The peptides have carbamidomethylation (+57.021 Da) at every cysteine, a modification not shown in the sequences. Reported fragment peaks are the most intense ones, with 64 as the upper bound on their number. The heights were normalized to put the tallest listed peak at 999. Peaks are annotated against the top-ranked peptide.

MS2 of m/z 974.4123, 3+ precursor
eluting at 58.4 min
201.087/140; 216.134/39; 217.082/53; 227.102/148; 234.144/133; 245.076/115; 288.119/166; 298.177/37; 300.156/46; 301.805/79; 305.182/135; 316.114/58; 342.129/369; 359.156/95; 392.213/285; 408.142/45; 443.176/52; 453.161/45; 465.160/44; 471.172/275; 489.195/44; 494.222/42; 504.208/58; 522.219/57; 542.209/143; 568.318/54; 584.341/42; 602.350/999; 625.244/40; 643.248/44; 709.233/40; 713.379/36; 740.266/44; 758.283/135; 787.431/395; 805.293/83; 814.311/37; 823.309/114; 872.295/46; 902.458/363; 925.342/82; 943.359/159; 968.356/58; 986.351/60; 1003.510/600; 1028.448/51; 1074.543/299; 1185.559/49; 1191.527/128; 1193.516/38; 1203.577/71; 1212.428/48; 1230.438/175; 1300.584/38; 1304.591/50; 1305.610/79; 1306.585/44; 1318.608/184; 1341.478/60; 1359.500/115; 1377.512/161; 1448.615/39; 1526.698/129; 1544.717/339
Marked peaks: 234.144 [y2 +SK]; 305.182 [y3 +A]; 392.213 [y4 +S]; 602.350 [y6 +PL]; 787.431 [y8 +GQ]; 902.458 [y9 +D]; 1003.510 [y10 +T]; 1074.543 [y11 +A]; 1203.577 [y12 +E]; 1318.608 [y13 +D]; 1544.717 [y15 +PE]; 288.119 [b3 +TAD]; 359.156 [b4 +A]; 522.219 [b5 +Y]; 823.309 [b8 +GDE]; 1230.438 [b11 +YED]; 1377.512 [b12 +F]; 216.134 [y2-H2O]; 584.341 [y6-H2O]; 713.379 [y7-NH3]; 1526.698 [y15-H2O]; 504.208 [b5-H2O]; 805.293 [b8-H2O]; 968.356 [b9-H2O]; 1212.428 [b11-H2O]; 1359.500 [b12-H2O]; 494.222 [a5]; 201.087 [EA internal]; 217.082 [TD internal]; 227.102 [PE internal]; 245.076 [DE internal]; 298.177 [PLS internal]; 316.114 [DEA internal]; 342.129 [PED internal]; 408.142 [DEY internal]; 465.160 [YGDE internal]; 471.172 [PEDE internal]; 489.195 [EDFP internal]; 542.209 [PEDEA internal]
Top candidate: TADAYGDEYEDFPEDEATDGQPLSASK
How sure: firm
Precursor mass error: +3.6 ppm | Matched intensity: 81% | Protein: peptidylprolyl isomerase (SMACR_06278, A0A8S9A301) | Protein's organism: Sordaria macrospora | Precursor neutral mass: 2920.215 Da

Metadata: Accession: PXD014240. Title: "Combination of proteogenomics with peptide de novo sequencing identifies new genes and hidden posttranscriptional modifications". The sample was prepared from Sordaria macrospora. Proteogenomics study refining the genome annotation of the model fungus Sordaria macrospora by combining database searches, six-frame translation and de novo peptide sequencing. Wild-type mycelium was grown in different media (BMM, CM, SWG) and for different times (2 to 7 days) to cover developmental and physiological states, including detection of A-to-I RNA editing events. The peptides result from digestion with trypsin.